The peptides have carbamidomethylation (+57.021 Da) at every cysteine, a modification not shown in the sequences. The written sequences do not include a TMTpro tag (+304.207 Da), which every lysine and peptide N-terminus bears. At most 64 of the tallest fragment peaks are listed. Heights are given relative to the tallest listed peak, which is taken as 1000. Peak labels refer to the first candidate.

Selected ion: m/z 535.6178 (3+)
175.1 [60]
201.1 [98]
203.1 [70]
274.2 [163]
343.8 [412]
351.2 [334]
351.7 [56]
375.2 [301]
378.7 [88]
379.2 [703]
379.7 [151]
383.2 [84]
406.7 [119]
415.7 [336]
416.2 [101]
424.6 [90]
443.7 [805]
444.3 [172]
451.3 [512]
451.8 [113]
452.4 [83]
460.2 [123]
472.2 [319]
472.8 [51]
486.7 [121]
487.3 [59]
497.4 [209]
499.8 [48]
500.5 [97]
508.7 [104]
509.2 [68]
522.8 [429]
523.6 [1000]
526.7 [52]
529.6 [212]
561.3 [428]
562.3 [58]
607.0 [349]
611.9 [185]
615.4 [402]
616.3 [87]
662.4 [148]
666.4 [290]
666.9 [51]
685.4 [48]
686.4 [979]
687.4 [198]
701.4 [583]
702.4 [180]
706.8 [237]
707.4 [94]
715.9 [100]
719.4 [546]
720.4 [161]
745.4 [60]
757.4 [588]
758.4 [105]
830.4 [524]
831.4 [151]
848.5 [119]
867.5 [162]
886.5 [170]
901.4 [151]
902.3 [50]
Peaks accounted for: 175.1 (y1); 274.2 (y2); 375.2 (y3); 424.6 (y7++); 443.7 (b5++); 460.2 (y8++); 472.2 (b6++); 522.8 (b7++); 529.6 (precursor-H2O+++); 561.3 (y4); 562.3 (y4 iso1); 607.0 (b8-H2O++); 615.4 (b2); 616.3 (b2 iso1); 662.4 (y5); 666.4 (b9++); 686.4 (b3); 687.4 (b3 iso1); 706.8 (b10-H2O++); 715.9 (b10++); 719.4 (y6); 720.4 (y6 iso1); 757.4 (b4); 758.4 (b4 iso1); 848.5 (y7); 886.5 (b5); 901.4 (y8-H2O); 902.3 (y8-H2O iso1)
Rank 1: FYAAEGTWTVR
P(correct): 99%
Could also be: nothing close
PTMs: only the fixed ones
Precursor mass error: -0.2 ppm
Intensity explained: 51%

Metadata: Taxon: Streptomyces formicae. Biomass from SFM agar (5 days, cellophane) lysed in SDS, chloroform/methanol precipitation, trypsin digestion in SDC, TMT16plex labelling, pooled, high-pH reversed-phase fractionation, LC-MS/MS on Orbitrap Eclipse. Sample conditions: material: whole-cell biomass; medium: SFM agar; time: 5 days growth. Enzymatic digestion was performed using trypsin. Peptides were fragmented with CID and the spectra were recorded on Orbitrap Eclipse. Expect fragment mass errors of up to 0.5 m/z.